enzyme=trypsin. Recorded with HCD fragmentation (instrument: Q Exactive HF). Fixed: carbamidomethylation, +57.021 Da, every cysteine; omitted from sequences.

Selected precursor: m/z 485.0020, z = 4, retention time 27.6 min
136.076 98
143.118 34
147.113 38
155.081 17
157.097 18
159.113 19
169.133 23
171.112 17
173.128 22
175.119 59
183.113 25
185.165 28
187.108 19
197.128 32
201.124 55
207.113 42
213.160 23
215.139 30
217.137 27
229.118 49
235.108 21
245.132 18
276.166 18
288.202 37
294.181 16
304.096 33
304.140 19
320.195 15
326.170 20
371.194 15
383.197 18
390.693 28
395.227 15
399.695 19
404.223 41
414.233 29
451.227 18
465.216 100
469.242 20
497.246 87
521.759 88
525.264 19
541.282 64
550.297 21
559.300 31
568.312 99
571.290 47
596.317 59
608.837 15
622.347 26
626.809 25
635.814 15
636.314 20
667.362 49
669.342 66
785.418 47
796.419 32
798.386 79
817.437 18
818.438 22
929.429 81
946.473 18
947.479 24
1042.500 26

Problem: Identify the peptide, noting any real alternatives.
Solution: AKDVPGVEVLMEQHQTR
Match probability: 0.99

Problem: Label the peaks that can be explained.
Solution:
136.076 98 ?
143.118 34 ?
147.113 38 ?
155.081 17 internal PG
157.097 18 internal GV
159.113 19 ?
169.133 23 internal VP-CO
171.112 17 ?
173.128 22 ?
175.119 59 y1
183.113 25 b2-NH3
185.165 28 internal VL-CO
187.108 19 ?
197.128 32 internal VP
201.124 55 internal VE-CO
207.113 42 ?
213.160 23 internal VL
215.139 30 ?
217.137 27 internal LM-CO
229.118 49 internal VE
235.108 21 ?
245.132 18 internal LM
276.166 18 y2
288.202 37 ?
294.181 16 ?
304.096 33 ?
304.140 19 ?
320.195 15 ?
326.170 20 y5-H2O(2+)
371.194 15 ?
383.197 18 ?
390.693 28 y6-H2O(2+)
395.227 15 ?
399.695 19 y6(2+)
404.223 41 y3
414.233 29 b4
451.227 18 ?
465.216 100 y7(2+)
469.242 20 ?
497.246 87 ?
521.759 88 y8(2+)
525.264 19 ?
541.282 64 y4
550.297 21 b6-H2O
559.300 31 ?
568.312 99 b6
571.290 47 y9(2+)
596.317 59 ?
608.837 15 ?
622.347 26 ?
626.809 25 y10-H2O(2+)
635.814 15 y10(2+)
636.314 20 y10(2+) M+1
667.362 49 ?
669.342 66 y5
785.418 47 ?
796.419 32 b8
798.386 79 y6
817.437 18 ?
818.438 22 ?
929.429 81 y7
946.473 18 ?
947.479 24 ?
1042.500 26 y8